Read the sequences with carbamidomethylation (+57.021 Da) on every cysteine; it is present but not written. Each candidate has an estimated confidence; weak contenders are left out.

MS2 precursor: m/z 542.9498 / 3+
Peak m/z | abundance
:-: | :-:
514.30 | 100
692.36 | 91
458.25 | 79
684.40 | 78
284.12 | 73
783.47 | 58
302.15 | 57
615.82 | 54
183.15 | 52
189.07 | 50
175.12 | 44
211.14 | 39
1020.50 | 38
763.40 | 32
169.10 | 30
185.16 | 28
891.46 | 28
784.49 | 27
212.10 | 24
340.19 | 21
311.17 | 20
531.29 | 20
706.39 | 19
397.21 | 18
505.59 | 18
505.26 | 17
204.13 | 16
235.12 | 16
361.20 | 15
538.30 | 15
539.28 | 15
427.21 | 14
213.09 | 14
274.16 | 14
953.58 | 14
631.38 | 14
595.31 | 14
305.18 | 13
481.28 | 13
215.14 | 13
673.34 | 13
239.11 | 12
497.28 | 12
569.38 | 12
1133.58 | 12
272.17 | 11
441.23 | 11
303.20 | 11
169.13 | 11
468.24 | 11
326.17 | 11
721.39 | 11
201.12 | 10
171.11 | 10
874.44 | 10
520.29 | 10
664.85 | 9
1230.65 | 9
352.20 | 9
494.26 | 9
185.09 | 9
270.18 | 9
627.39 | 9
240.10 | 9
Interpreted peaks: 175.12 = y1+ | 183.15 = a2+ | 211.14 = b2+ | 284.12 = internal PAD | 326.17 = internal DPL | 340.19 = internal PLE | 361.20 = y2+ | 397.21 = b4+ | 441.23 = y3-NH3+ | 458.25 = y3+ | 468.24 = internal PLEQ | 494.26 = b5+ | 505.26 = y13+++ | 505.59 = y13+++ M+1 | 539.28 = internal PLEQA | 595.31 = y4+ | 615.82 = y10++ | 673.34 = y11++ | 692.36 = y5+ | 763.40 = y6+ | 891.46 = y7+ | 1020.50 = y8+ | 1133.58 = y9+
Peptide: LPADPLEQAPHPWR
Match probability: 99%
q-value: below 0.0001; From protein: 2`,3`-cyclic-nucleotide 2`-phosphodiesterase, putative (SPO3542, Q5LMM1); Precursor neutral mass: 1625.828 Da; Order taken from the database: none
Looks chimeric with: MGIVGLPNVGK/2 at m/z 542.81, with 189.07 = b2+ | 204.13 = y2+ | 302.15 = b3+ | 303.20 = y3+ | 514.30 = y5+ | 627.39 = y6+ | 684.40 = y7+ | 783.47 = y8+ | 953.58 = y10+

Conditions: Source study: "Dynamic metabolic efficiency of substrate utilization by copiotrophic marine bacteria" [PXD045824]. Species listed for the study: Alteromonas macleodii and Ruegeria pomeroyi DSS-3. Enzyme: trypsin. Spectra from Orbitrap Fusion.